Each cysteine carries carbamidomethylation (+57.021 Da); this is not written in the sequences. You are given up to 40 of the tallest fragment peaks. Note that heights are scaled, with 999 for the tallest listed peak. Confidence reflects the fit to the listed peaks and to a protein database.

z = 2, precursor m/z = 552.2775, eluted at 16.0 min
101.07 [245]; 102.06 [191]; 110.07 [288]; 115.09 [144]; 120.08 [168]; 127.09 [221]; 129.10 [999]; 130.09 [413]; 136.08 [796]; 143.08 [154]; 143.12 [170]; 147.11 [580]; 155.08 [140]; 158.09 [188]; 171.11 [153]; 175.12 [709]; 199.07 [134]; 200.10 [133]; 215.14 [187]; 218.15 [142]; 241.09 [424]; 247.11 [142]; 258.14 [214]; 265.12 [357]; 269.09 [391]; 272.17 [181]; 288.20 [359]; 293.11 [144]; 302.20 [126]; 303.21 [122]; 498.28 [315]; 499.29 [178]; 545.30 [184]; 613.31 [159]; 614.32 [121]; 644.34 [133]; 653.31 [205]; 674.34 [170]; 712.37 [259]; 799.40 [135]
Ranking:
1) EYVVDHVSR - almost certain, 99%
PTMs: none | Calculated mass: 1102.5407 Da | Matched intensity: 33% | Organism: Phaeodactylum tricornutum | Neutral mass: 1102.540 Da
What each peak is:
ion	m/z
imm. Y	136.08
y1	175.12
a2	265.12
y4	498.28
imm. H	110.07
y6	712.37
a1	102.06
y1-17	158.09
y5	613.31
b2	293.11

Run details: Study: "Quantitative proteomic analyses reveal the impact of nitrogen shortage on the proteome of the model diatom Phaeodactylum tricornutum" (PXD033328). Species sampled: Phaeodactylum tricornutum. Experimental condition: strain: Pt1 CCMP2561; material: cells; time: 7 days. Enzymatic digestion was performed using trypsin. Instrument = Q Exactive HF; fragmentation = HCD.